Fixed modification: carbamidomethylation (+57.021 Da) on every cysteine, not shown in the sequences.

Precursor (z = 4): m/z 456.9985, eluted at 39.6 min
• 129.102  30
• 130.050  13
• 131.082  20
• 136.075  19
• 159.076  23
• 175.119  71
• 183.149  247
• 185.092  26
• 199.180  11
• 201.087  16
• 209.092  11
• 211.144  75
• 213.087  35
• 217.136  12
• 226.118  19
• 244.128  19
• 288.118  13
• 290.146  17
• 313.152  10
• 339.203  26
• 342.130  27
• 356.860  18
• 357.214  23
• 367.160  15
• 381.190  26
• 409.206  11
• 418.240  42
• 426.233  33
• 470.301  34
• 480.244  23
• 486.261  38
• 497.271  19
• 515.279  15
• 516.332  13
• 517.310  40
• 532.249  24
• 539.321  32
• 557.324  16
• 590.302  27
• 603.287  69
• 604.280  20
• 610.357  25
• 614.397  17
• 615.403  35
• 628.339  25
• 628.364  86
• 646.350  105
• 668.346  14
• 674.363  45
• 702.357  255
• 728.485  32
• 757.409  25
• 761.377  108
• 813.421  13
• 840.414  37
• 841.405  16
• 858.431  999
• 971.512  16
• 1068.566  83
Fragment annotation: 131.082 -> int SA-CO, 159.076 -> int SA, 175.119 -> y1, 183.149 -> int PL-CO, 185.092 -> int PD-CO, 201.087 -> int AE, 211.144 -> int PL, 213.087 -> int PD, 226.118 -> b2-H2O, 244.128 -> b2, 288.118 -> int SAE, 290.146 -> y2, 339.203 -> b3-H2O, 342.130 -> int PDE, 356.860 -> y9^3, 357.214 -> b3, 381.190 -> y6^2, 418.240 -> y3, 470.301 -> b4, 486.261 -> y8^2, 517.310 -> y4, 539.321 -> b5-H2O, 557.324 -> b5, 590.302 -> y10-H2O^2, 610.357 -> b6-H2O, 628.339 -> y5-H2O, 628.364 -> b6, 646.350 -> y5, 757.409 -> b7, 761.377 -> y6, 840.414 -> y7-H2O, 841.405 -> y7-NH3, 858.431 -> y7, 971.512 -> y8, 1068.566 -> y9
Peptide call: DKLLSAEPLPDEVKDR
Probability: 99%
Other possibilities: none in contention
Modifications: none; Molecular formula: C79H133N21O28; Monoisotopic mass: 1823.9629 Da; Precursor error: +1.1 ppm; Matched intensity: 76%; Cleavages seen: 14 of 15; Protein's organism: Sordaria macrospora; Stretches of unproven order: D1-K2

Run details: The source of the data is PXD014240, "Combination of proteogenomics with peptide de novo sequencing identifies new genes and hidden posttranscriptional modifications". Sample source (organism): Sordaria macrospora. Recorded for this sample: strain: R19027 (wild type); genotype: wild type; genome: PRJNA391581; material: mycelium; time: 7 days; medium: BMM liquid medium; method: trypsin digestion, pH 8. The proteins had been digested by trypsin.